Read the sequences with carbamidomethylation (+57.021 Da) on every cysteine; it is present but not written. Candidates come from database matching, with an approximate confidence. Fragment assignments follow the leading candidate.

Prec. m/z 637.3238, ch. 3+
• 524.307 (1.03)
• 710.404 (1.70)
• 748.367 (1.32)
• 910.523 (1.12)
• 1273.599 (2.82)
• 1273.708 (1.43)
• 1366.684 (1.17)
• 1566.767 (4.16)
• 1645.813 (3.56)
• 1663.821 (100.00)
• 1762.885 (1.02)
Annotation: y3 (524.307); y5 (710.404); y12^2+ (748.367); y7 (910.523); y11 (1366.684); y13 (1566.767); y14-18 (1645.813); y14 (1663.821); y15 (1762.885)
Sequences that fit:
1. FVPAEMGMHTVSVK(+86.04)YK, probability 90%
Modified residues: hydroxyisobutyrylation on K14
Precursor error: +0.9 ppm
Intensity explained: 96%
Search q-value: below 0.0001
Source protein: Filamin-A (Flna, Q8BTM8)
Location: 2202-2217

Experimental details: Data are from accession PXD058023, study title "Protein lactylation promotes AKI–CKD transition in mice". Sample source (organism): Mus musculus. Sample details: material: kidney. Protease used: trypsin. Spectrometer: timsTOF Pro. Where isotope peaks gave a fragment's charge, it was converted to its singly charged m/z.